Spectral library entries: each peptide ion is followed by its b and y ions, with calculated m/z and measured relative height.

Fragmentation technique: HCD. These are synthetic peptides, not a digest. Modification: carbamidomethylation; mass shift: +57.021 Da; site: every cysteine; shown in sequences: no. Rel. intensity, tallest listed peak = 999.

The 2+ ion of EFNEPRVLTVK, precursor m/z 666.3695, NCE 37
147.113,999 (y1)
812.535,731 (y7)
1055.621,451 (y9)
1086.558,450 (b9)
246.181,306 (y2)
985.510,213 (b8)
277.118,176 (b2)
1185.626,147 (b10)
773.358,133 (b6)
347.229,130 (y3)
391.161,122 (b3)
601.848,109 (y10++)
406.771,106 (y7++)
872.426,78 (b7)
941.578,51 (y8)
460.313,48 (y4)
520.204,28 (b4)
528.314,25 (y9++)

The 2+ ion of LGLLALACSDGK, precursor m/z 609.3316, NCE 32
821.382,999 (y8)
284.197,868 (b3)
637.261,669 (y6)
750.345,669 (y7)
934.466,399 (y9)
566.224,321 (y5)
171.113,182 (b2)
406.193,179 (y4)
468.318,172 (b5)
204.134,136 (y2)
1104.572,122 (y11)
319.161,88 (y3)
397.281,79 (b4)
1047.550,38 (y10)
147.113,24 (y1)
581.402,21 (b6)
467.737,18 (y9++)
375.676,18 (y7++)
652.439,7 (b7)
524.279,6 (y10++)
411.195,6 (y8++)
552.790,4 (y11++)
1014.529,2 (b10)
812.470,2 (b8)

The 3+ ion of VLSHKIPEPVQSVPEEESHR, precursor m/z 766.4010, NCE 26
883.390,999 (y7)
707.906,342 (b13++)
442.199,254 (y7++)
658.372,158 (b12++)
614.856,143 (b11++)
1069.491,129 (y9)
550.827,94 (b10++)
678.430,91 (b6)
1197.549,70 (y10)
810.387,68 (y14++)
904.525,66 (b8)
697.339,65 (y12++)
599.278,52 (y10++)
1414.805,48 (b13)
1100.646,46 (b10)
982.459,42 (y8)
1043.022,40 (y18++)
565.346,36 (b5)
491.733,34 (y8++)
866.929,34 (y15++)
930.976,27 (y16++)
213.160,22 (b2)
501.293,19 (b9++)
786.338,19 (y6)
657.295,19 (y5)
175.119,17 (y1)
437.251,16 (b4)
399.210,15 (y3)
452.766,14 (b8++)
535.249,9 (y9++)
999.506,8 (y17++)
528.253,7 (y4)
1228.705,7 (b11)

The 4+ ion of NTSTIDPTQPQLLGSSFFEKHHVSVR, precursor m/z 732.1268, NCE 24
984.526,999 (y17++)
656.687,812 (y17+++)
765.406,788 (y20+++)
803.749,545 (y21+++)
216.098,527 (b2)
758.886,435 (y13++)
815.428,390 (y14++)
733.055,371 (y19+++)
904.136,165 (y24+++)
1147.606,160 (y20++)
632.289,132 (b6)
871.970,116 (y15++)
841.443,114 (y22+++)
958.448,101 (b9)
1205.119,90 (y21++)
730.376,82 (y12++)
517.262,67 (b5)
686.860,62 (y11++)
643.344,62 (y10++)
699.373,60 (y18+++)
404.178,57 (b4)
1048.555,53 (y18++)
875.126,51 (y23+++)
543.955,51 (y14+++)
303.130,41 (b3)
830.389,41 (b8)
884.773,37 (b24+++)
175.119,29 (y1)
460.288,27 (y4)
367.706,27 (y6++)

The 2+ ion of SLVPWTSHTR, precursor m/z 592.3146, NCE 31
884.437,999 (y7)
442.722,705 (y7++)
201.123,517 (b2)
601.305,258 (y5)
787.385,147 (y6)
492.257,78 (y8++)
500.258,61 (y4)
300.192,53 (b3)
983.506,51 (y8)
175.119,28 (y1)
394.196,26 (y6++)
276.167,11 (y2)
413.226,8 (y3)

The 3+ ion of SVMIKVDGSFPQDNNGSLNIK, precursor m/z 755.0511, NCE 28
600.304,999 (y11++)
974.490,188 (y9)
1064.544,143 (b10)
1199.601,135 (y11)
187.108,110 (b2)
631.377,108 (y6)
917.476,102 (b9)
318.148,102 (b3)
859.463,81 (y8)
147.113,69 (y1)
745.420,66 (y7)
1102.549,61 (y10)
374.240,59 (y3)
673.839,56 (y12++)
1039.023,51 (y19++)
260.197,45 (y2)
431.232,42 (b4)
658.396,28 (b6)
773.423,25 (b7)
487.324,22 (y4)
574.356,21 (y5)
973.503,20 (y18++)
916.961,20 (y17++)
551.778,19 (y10++)
830.444,17 (b8)
745.865,11 (y14++)
559.327,10 (b5)
581.302,9 (b11++)
1404.683,7 (b13)

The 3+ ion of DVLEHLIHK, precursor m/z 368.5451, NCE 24
445.266,999 (y7++)
324.203,236 (y5++)
215.103,194 (b2)
647.399,178 (y5)
388.724,156 (y6++)
147.113,147 (y1)
494.801,93 (y8++)
284.172,78 (y2)
510.340,74 (y4)
397.256,55 (y3)
776.441,38 (y6)

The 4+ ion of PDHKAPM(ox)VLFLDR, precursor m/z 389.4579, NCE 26
550.298,999 (y4)
446.721,987 (b8++)
403.230,967 (y3)
290.146,623 (y2)
503.263,484 (b9++)
397.187,448 (b7++)
175.119,303 (y1)
503.773,244 (y8++)
576.797,123 (b10++)
202.119,76 (y3++)
275.653,64 (y4++)
663.382,55 (y5)
213.087,51 (b2)
265.127,44 (b7+++)
350.146,41 (b3)
298.150,35 (b8+++)
549.278,32 (b5)
793.366,28 (b7)
323.669,25 (b6++)
892.435,14 (b8)
478.241,12 (b4)
275.143,9 (b5++)
335.844,8 (b9+++)
762.451,7 (y6)
332.195,6 (y5++)
455.247,4 (y7++)
646.331,4 (b6)
239.624,3 (b4++)

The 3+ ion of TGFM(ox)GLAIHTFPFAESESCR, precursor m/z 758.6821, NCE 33
1082.457,999 (y9)
838.336,395 (y7)
638.256,292 (y5)
985.404,289 (y8)
1229.526,225 (y10)
767.299,225 (y6)
306.145,219 (b3)
1330.573,203 (y11)
541.732,152 (y9++)
911.433,125 (y16++)
159.076,121 (b2)
734.320,115 (y12++)
422.182,105 (y3)
175.119,102 (y1)
984.951,91 (y17++)
523.260,86 (b10++)
453.180,84 (b4)
1467.632,77 (y12)
472.737,75 (b9++)
944.466,63 (b9)
551.224,59 (y4)
807.407,45 (b8)
1045.514,22 (b10)
1192.582,21 (b11)
694.323,20 (b7)
623.286,19 (b6)
1086.996,18 (y19++)
826.380,17 (y14++)
596.795,16 (b11++)
335.150,15 (y2)

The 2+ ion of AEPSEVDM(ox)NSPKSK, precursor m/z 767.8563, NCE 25
667.816,999 (y12++)
922.430,36 (y8)
1334.626,36 (y12)
201.087,36 (b2)
1021.498,32 (y9)
807.403,31 (y7)
459.293,28 (y4)
234.145,18 (y2)
613.283,18 (b6)
728.310,18 (b7)
1076.420,14 (b10)
1237.573,13 (y11)
732.338,13 (y13++)
1150.541,11 (y10)
514.214,11 (b5)
1301.568,8 (b12)
546.325,8 (y5)
619.290,6 (y11++)
147.113,6 (y1)
660.367,3 (y6)
575.774,3 (y10++)
1388.600,3 (b13)
385.172,3 (b4)
298.140,2 (b3)
989.388,2 (b9)

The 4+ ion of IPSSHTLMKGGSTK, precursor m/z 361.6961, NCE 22
444.231,999 (y13+++)
617.316,164 (y12++)
411.880,85 (y12+++)
449.235,69 (y5)
573.800,63 (y11++)
708.371,38 (y7)
577.330,30 (y6)
147.113,29 (y1)
461.755,23 (y9++)
623.315,22 (b6)
411.231,21 (y8++)
530.284,21 (y10++)
312.161,17 (b6++)
289.169,16 (y6++)
354.689,16 (y7++)
922.503,13 (y9)
335.193,11 (y3)
821.455,9 (y8)
392.214,9 (y4)
353.859,7 (y10+++)
434.223,7 (b8++)
433.224,6 (b13+++)
382.869,6 (y11+++)
211.144,5 (b2)
225.121,4 (y5++)
248.160,3 (y2)

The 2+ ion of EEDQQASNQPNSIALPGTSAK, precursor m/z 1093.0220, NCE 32
560.304,999 (y6)
1155.637,176 (y12)
673.388,136 (y7)
744.425,135 (y8)
305.182,55 (y3)
463.251,40 (y5)
701.274,38 (b6)
1484.770,36 (y15)
1030.407,33 (b9)
630.237,32 (b5)
406.230,26 (y4)
944.541,25 (y10)
502.178,24 (b4)
1555.807,24 (y16)
857.509,20 (y9)
1397.738,19 (y14)
902.349,17 (b8)
218.150,16 (y2)
147.113,14 (y1)
259.092,13 (b2)
1283.695,12 (y13)
578.322,12 (y12++)
374.119,11 (b3)
1058.584,9 (y11)
788.306,9 (b7)
1441.619,2 (b13)
1328.535,2 (b12)
1683.866,2 (y17)
1512.656,2 (b14)

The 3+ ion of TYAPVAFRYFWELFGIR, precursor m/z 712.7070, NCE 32
900.983,999 (y14++)
936.501,799 (y15++)
265.118,369 (b2)
802.922,310 (y12++)
852.456,252 (y13++)
175.119,146 (y1)
767.404,101 (y11++)
605.377,92 (y5)
734.420,74 (y6)
492.293,70 (y4)
336.155,64 (b3)
920.499,42 (y7)
1067.567,30 (y8)
345.224,27 (y3)
1230.631,26 (y9)
433.208,21 (b4)